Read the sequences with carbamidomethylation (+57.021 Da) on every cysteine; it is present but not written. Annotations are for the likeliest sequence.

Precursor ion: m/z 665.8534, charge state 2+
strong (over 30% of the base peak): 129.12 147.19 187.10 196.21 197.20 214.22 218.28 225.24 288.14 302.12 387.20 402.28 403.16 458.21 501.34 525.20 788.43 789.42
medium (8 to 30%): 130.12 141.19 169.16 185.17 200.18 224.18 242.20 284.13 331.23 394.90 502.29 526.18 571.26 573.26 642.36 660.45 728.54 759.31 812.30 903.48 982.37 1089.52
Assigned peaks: y1 +K = 147.19; y2 +A = 218.28; y3 +I = 331.23; y4 +A = 402.28; y5 +V = 501.34; y7 +PW(+3.99) = 788.43; y7²⁺ = 394.90; y8 +D = 903.48; y10 +GE = 1089.52; b2 +QL = 242.20; y1-H2O = 129.12; y2-H2O = 200.18; b2-H2O = 224.18; b5-H2O = 525.20; b7-H2O = 812.30; a2 = 214.22; y7 iso1 = 789.42
Peptide matches:
* QLGEDPW(+3.99)VAIAK (prob. 0.90)
Chemical formula: C60H95N15O19
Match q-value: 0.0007
Source protein: Small ribosomal subunit protein bS1 (rpsA, P0AG69)
Precursor neutral mass: 1329.692 Da
Residues the ladder does not order: Q1-L2, G3-E4, P6-W7

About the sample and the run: The specimen is from Escherichia coli. Sample details: material: cell pellet; medium: Mueller-Hinton II broth; time: overnight culture. The peptides result from digestion with trypsin. How were the spectra acquired? On Orbitrap Fusion Lumos, using HCD. Low-resolution MS/MS; allow 0.5 m/z on fragment masses.